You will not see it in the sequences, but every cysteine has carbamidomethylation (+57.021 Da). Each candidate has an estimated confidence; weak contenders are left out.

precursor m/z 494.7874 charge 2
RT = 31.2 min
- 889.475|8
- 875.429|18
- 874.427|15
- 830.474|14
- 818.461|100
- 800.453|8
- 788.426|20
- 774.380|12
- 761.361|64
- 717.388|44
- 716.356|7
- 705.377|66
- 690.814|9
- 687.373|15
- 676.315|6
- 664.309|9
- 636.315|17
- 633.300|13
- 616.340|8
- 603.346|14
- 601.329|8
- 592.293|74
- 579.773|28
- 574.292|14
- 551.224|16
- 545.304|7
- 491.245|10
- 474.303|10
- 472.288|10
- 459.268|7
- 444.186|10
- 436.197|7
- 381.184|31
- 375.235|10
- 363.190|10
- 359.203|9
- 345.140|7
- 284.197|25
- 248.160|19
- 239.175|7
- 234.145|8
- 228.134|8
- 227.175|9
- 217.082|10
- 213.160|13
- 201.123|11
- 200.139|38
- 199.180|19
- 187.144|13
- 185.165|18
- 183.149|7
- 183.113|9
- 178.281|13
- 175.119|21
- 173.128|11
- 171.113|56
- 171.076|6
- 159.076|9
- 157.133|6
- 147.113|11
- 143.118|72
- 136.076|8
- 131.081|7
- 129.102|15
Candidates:
1. AVLLTQDTK 0.99
Formula: C43H77N11O15 | Monoisotopic mass: 987.5601 Da | Precursor mass error: +0.2 ppm | Explained intensity: 47% | Cleavages seen: 8 of 8 | Protein's organism: Homo sapiens | Order not fixed by the main ion series: none
Labelled peaks:
y1-H2O: 129.102
a2: 143.118
y1: 147.113
b2: 171.113
internal VL-CO: 185.165
internal LL-CO: 199.180
internal VL: 213.160
internal DT: 217.082
internal LL: 227.175
y2: 248.160
b3: 284.197
internal TQD: 345.140
y3: 363.190
y8^2: 459.268
y4: 491.245
y5: 592.293
y6-H2O: 687.373
y6: 705.377
y7-H2O: 800.453
y7: 818.461

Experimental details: Taxon: Homo sapiens. The protease here was trypsin. Instrument used: Orbitrap Fusion Lumos. Fragmentation used: HCD.